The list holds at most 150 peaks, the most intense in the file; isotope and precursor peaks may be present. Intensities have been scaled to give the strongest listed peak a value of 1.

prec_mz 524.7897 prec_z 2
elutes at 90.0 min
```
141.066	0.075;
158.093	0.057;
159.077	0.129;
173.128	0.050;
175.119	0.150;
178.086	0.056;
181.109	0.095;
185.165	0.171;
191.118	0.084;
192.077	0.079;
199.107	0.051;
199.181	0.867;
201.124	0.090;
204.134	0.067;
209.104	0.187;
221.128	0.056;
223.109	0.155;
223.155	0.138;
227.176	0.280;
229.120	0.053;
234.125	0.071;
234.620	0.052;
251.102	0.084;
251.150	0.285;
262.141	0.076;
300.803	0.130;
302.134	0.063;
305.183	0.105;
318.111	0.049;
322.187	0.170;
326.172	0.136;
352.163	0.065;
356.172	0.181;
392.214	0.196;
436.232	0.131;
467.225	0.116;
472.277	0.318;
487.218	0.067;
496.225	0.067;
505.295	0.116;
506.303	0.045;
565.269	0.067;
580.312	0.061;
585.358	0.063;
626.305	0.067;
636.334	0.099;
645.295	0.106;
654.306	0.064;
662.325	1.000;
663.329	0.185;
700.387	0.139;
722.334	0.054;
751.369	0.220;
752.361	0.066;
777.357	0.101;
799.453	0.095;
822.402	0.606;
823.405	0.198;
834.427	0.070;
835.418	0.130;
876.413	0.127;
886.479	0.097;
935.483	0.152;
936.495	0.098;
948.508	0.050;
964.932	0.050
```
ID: LLADMLSTGK
Chance of being right: 0.99
Other contenders: none
Formula: C45H81N11O15S
Measured neutral mass: 1047.565 Da
Residues whose order the peaks leave open: G9-K10
Peak assignments:
199.181	a2+
204.134	y2+
227.176	b2+
305.183	y3+
318.111	int ADM
392.214	y4+
505.295	y5+
506.303	y5+ M+1
636.334	y6+
751.369	y7+
822.402	y8+
823.405	y8+ M+1
935.483	y9+
Likely also present: YSVDIPLDK (2+, m/z 525.28): b2+ 251.102, y2+ 262.141, y4+ 472.277, y5+ 585.358, y6+ 700.387, y7+ 799.453

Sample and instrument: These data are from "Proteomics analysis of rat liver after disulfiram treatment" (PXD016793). Species of origin: Rattus norvegicus. The sample: strain: Sprague-Dawley; material: liver; treatment: disulfiram; dose: 100 mg/kg body weight; medium: standard diet; time: 12 weeks. Proteolysis: trypsin. Fragment spectra were generated by HCD and measured on Q Exactive.